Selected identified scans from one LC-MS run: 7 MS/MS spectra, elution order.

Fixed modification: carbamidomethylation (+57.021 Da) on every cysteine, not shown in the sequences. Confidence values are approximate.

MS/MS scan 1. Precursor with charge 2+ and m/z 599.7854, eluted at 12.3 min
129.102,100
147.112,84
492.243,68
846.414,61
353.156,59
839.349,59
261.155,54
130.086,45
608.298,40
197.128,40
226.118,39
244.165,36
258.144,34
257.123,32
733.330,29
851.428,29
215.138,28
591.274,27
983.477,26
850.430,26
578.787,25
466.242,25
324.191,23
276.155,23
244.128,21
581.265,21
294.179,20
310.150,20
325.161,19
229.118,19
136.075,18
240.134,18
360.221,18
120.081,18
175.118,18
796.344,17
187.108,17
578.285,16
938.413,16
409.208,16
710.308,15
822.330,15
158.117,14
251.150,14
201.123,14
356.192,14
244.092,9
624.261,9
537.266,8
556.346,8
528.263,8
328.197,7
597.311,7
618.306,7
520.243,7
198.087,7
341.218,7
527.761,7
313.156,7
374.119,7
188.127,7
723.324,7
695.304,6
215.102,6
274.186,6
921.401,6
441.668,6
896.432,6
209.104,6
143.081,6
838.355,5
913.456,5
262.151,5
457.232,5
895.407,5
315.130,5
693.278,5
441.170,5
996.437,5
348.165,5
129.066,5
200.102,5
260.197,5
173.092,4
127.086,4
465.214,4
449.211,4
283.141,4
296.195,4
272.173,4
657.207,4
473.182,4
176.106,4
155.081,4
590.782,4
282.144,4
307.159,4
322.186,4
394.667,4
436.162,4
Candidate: [Carbamyl]-TAHLDEEVNK
Posterior probability: 0.99
Could also be: n/a
Formula: C49H79N15O20
Calculated mass: 1197.5626 Da
Share of listed intensity explained: 47%
Identified fragments: y_1 = 147.112; y_2 = 261.155; y_3 = 360.221; y_5 = 618.306; y_6 = 733.330; y_7 = 846.414; y_8 = 983.477; y_8++ = 492.243; y_9++ = 527.761; b_3 = 353.156; b_4 = 466.242; b_5 = 581.265; b_6 = 710.308; b_7 = 839.349; b_8 = 938.413; y_1-H2O = 129.102; y_1-NH3 = 130.086; y_2-NH3 = 244.128; b_2-H2O = 198.087; a_3 = 325.161; prec-H2O++ = 590.782; prec-NH3++ = 591.274; internal-AHL = 322.186; internal-DEE = 374.119; internal-DEEV = 473.182; y_9++ M+1 = 528.263

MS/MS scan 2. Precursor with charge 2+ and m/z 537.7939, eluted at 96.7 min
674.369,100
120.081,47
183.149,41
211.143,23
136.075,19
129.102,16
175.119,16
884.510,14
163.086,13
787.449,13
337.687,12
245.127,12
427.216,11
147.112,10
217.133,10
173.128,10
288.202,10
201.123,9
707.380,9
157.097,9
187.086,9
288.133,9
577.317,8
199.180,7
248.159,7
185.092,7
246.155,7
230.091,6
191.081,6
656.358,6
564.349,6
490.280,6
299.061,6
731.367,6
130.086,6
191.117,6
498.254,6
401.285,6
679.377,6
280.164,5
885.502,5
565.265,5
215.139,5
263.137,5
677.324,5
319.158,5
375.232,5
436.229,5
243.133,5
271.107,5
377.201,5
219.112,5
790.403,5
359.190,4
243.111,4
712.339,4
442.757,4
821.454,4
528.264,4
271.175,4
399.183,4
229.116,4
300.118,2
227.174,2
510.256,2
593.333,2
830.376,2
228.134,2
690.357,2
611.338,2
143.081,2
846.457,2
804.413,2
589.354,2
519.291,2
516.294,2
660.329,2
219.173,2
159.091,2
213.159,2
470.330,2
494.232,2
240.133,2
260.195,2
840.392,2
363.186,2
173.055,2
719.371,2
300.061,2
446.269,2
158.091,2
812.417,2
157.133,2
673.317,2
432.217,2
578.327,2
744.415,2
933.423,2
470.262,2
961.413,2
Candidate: [Carbamyl]-FPLPSIETK
Posterior probability: 0.99
Could also be: n/a
Formula: C50H79N11O15
Calculated mass: 1073.5757 Da
Share of listed intensity explained: 42%
Identified fragments: y_1 = 147.112; y_2 = 248.159; y_3 = 377.201; y_4 = 490.280; y_5 = 577.317; y_6 = 674.369; y_6++ = 337.687; y_7 = 787.449; y_8 = 884.510; y_8++ = 442.757; b_1 = 191.081; b_2 = 288.133; y_1-H2O = 129.102; y_1-NH3 = 130.086; y_3-H2O = 359.190; y_6-H2O = 656.358; a_1 = 163.086; internal-PSIE = 427.216; internal-PSIET = 528.264; imm. F = 120.081

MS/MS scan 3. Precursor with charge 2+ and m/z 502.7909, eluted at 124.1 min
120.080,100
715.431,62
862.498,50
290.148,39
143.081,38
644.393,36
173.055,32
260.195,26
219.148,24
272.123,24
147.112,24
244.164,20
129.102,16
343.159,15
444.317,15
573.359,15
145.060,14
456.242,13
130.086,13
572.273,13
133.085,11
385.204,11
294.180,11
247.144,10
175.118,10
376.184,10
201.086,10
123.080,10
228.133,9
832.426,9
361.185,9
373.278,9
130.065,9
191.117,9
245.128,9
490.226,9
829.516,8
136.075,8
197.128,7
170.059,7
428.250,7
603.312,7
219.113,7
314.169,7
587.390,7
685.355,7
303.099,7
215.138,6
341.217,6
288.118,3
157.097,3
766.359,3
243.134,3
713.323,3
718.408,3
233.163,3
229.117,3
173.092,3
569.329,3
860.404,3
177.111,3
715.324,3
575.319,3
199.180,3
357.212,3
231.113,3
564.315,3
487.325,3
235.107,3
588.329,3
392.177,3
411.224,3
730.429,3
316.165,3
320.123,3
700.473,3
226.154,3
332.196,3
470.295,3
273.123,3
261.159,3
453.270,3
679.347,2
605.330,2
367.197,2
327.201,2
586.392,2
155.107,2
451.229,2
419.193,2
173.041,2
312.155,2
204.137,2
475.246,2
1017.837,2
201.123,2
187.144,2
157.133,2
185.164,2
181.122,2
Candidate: [Carbamyl]-VFAAEALLK
Posterior probability: 0.99
Could also be: n/a
Formula: C47H77N11O13
Calculated mass: 1003.5702 Da
Share of listed intensity explained: 56%
Identified fragments: y_1 = 147.112; y_2 = 260.195; y_3 = 373.278; y_4 = 444.317; y_5 = 573.359; y_6 = 644.393; y_7 = 715.431; y_8 = 862.498; b_1 = 143.081; b_2 = 290.148; b_3 = 361.185; y_1-H2O = 129.102; y_1-NH3 = 130.086; internal-AE-CO = 173.092; internal-FA-CO = 191.117; internal-AE = 201.086; internal-FA = 219.113; internal-AAE = 272.123; internal-EAL = 314.169; internal-AAEA = 343.159; internal-AEAL = 385.204; internal-FAAE = 419.193; imm. F = 120.080

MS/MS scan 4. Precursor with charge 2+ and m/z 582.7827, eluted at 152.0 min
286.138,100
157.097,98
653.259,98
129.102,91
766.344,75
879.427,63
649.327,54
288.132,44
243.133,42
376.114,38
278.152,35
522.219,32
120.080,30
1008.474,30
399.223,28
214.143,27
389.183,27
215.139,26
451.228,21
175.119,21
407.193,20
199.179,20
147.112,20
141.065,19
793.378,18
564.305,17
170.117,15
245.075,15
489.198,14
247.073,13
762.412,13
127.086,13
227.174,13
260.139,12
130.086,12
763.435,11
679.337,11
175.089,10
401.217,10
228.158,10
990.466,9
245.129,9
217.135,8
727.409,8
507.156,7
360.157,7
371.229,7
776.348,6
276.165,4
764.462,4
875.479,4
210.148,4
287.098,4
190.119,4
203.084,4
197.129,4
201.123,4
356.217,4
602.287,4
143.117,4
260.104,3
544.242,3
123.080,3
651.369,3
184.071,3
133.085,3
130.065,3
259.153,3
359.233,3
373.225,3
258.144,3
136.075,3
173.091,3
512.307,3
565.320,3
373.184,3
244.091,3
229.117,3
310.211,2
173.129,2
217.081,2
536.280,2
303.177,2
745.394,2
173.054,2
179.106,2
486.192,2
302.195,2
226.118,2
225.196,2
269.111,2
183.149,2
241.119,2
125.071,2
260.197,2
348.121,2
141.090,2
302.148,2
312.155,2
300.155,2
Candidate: [Carbamyl]-LELIMDEMK
Posterior probability: 0.99
Could also be: n/a
Formula: C49H85N11O17S2
Calculated mass: 1163.5566 Da
Share of listed intensity explained: 67%
Identified fragments: y_1 = 147.112; y_2 = 278.152; y_3 = 407.193; y_4 = 522.219; y_5 = 653.259; y_6 = 766.344; y_7 = 879.427; y_8 = 1008.474; b_1 = 157.097; b_2 = 286.138; b_3 = 399.223; b_4 = 512.307; y_1-NH3 = 130.086; y_2-H2O = 260.139; y_3-H2O = 389.183; y_8-H2O = 990.466; a_1 = 129.102; a_2 = 258.144; a_3 = 371.229; internal-LI-CO = 199.179; internal-EL-CO = 215.139; internal-DE-CO = 217.081; internal-IM-CO = 217.135; internal-LI = 227.174; internal-EL = 243.133; internal-DE = 245.075; internal-IM = 245.129; internal-MD = 247.073; internal-ELI = 356.217; internal-IMD = 360.157; internal-MDE = 376.114; internal-IMDE = 489.198; internal-MDEM = 507.156

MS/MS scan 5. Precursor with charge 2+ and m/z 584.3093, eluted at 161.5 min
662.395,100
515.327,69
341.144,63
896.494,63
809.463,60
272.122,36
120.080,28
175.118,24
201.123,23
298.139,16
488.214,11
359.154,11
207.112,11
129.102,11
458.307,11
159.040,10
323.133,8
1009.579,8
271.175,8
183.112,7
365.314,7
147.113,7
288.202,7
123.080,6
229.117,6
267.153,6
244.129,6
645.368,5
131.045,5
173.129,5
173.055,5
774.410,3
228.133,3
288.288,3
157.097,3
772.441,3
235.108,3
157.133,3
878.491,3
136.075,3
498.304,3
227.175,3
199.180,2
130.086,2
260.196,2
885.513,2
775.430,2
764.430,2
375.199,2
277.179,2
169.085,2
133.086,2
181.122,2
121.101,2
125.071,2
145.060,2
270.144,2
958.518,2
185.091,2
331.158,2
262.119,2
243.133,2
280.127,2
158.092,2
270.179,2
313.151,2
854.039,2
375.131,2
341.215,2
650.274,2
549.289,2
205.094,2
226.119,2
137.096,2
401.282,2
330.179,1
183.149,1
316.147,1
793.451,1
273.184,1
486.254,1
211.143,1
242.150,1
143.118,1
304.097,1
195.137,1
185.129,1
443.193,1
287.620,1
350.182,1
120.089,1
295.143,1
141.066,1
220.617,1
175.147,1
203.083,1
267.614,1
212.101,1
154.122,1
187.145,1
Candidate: [Carbamyl]-DLSFFGGLLR
Posterior probability: 0.99
Could also be: n/a
Formula: C54H82N14O15
Calculated mass: 1166.6084 Da
Share of listed intensity explained: 78%
Identified fragments: y_1 = 175.118; y_2 = 288.202; y_3 = 401.282; y_4 = 458.307; y_5 = 515.327; y_6 = 662.395; y_7 = 809.463; y_8 = 896.494; y_9 = 1009.579; b_1 = 159.040; b_2 = 272.122; b_3 = 359.154; y_1-NH3 = 158.092; y_2-NH3 = 271.175; y_5-NH3 = 498.304; y_6-NH3 = 645.368; y_8-H2O = 878.491; b_3-H2O = 341.144; b_4-H2O = 488.214; a_1 = 131.045; a_2 = 244.129; a_3 = 331.158; internal-LS-CO = 173.129; internal-LS-H2O = 183.112; internal-LL-CO = 199.180; internal-LS = 201.123; internal-FG = 205.094; internal-SF-CO = 207.112; internal-LL = 227.175; internal-GGL = 228.133; internal-SF = 235.108; internal-FGG = 262.119; internal-FF = 295.143; internal-GGLL = 341.215; internal-FGGL = 375.199; imm. F = 120.080

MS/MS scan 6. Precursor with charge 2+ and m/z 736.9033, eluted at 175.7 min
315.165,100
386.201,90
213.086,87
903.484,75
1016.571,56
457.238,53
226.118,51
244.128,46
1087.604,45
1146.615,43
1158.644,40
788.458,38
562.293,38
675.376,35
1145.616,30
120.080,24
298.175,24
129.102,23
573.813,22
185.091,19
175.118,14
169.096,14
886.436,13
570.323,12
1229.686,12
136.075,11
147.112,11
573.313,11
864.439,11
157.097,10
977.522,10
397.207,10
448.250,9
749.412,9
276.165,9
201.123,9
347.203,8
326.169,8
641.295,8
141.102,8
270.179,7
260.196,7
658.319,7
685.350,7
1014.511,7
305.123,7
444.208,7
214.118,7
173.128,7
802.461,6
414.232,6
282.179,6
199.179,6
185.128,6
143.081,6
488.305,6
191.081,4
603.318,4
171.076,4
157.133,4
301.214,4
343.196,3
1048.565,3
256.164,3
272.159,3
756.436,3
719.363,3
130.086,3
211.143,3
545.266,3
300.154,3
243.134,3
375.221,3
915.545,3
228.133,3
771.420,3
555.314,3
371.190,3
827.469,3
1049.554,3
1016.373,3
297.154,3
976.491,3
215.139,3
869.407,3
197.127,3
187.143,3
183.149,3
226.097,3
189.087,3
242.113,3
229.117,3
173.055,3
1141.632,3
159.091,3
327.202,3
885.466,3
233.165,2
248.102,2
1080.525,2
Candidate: [Carbamyl]-SLAAALDILNTATR
Posterior probability: 0.99
Could also be: n/a
Formula: C62H109N19O22
Calculated mass: 1471.7995 Da
Share of listed intensity explained: 57%
Identified fragments: y_1 = 175.118; y_2 = 276.165; y_3 = 347.203; y_4 = 448.250; y_5 = 562.293; y_6 = 675.376; y_7 = 788.458; y_8 = 903.484; y_9 = 1016.571; y_10 = 1087.604; y_11 = 1158.644; y_12 = 1229.686; b_2 = 244.128; b_3 = 315.165; b_4 = 386.201; b_5 = 457.238; b_6 = 570.323; b_7 = 685.350; y_5-NH3 = 545.266; b_2-H2O = 226.118; b_3-H2O = 297.154; internal-AA = 143.081; internal-LA-CO = 157.133; internal-LA = 185.128; internal-LD-CO = 201.123; internal-AAA = 214.118; internal-LN = 228.133; internal-LD = 229.117; internal-LAA = 256.164; internal-ALD = 300.154; internal-LAAA = 327.202; internal-AALD = 371.190

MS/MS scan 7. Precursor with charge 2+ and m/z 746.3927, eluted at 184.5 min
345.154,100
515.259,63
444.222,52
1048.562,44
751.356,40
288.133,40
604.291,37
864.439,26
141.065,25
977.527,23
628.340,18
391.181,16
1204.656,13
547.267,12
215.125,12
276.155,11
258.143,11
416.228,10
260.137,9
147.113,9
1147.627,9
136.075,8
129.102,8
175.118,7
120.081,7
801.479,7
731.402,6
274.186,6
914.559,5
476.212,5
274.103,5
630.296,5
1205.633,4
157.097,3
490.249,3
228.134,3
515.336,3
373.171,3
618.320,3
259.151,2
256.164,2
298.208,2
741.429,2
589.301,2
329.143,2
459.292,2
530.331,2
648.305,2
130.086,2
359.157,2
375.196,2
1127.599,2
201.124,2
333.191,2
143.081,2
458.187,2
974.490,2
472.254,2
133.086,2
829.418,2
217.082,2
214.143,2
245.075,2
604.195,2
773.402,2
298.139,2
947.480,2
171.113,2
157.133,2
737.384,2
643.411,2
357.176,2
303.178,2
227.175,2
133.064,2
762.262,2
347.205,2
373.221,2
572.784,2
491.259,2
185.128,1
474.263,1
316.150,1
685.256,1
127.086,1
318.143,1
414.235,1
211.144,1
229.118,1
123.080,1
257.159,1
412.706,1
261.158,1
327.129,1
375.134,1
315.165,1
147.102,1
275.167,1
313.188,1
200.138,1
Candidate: [Carbamyl]-PFGVALLFGGVDEK
Posterior probability: 0.99
Could also be: n/a
Formula: C70H106N16O20
Calculated mass: 1490.7769 Da
Share of listed intensity explained: 79%
Identified fragments: y_1 = 147.113; y_2 = 276.155; y_3 = 391.181; y_4 = 490.249; y_5 = 547.267; y_6 = 604.291; y_7 = 751.356; y_8 = 864.439; y_9 = 977.527; y_10 = 1048.562; y_11 = 1147.627; y_12 = 1204.656; b_1 = 141.065; b_2 = 288.133; b_3 = 345.154; b_4 = 444.222; b_5 = 515.259; b_6 = 628.340; b_7 = 741.429; y_1-H2O = 129.102; y_1-NH3 = 130.086; y_2-H2O = 258.143; y_3-H2O = 373.171; a_2 = 260.137; a_4 = 416.228; prec-H2O++ = 737.384; internal-GV = 157.097; internal-AL-CO = 157.133; internal-VA = 171.113; internal-AL = 185.128; internal-DE-CO = 217.082; internal-LL = 227.175; internal-GVA = 228.134; internal-DE = 245.075; internal-LF = 261.158; internal-GGVD = 329.143; imm. F = 120.081

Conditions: Sample: Homo sapiens. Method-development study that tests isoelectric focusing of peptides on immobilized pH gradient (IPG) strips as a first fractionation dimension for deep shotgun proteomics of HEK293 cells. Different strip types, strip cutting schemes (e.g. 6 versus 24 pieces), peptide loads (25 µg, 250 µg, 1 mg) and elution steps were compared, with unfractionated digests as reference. Sample details: run type: fraction series; strain: HEK293; material: cells; dose: 1 mg peptide; fraction: 01. Digestion enzyme: trypsin. Peptide fragmentation: HCD.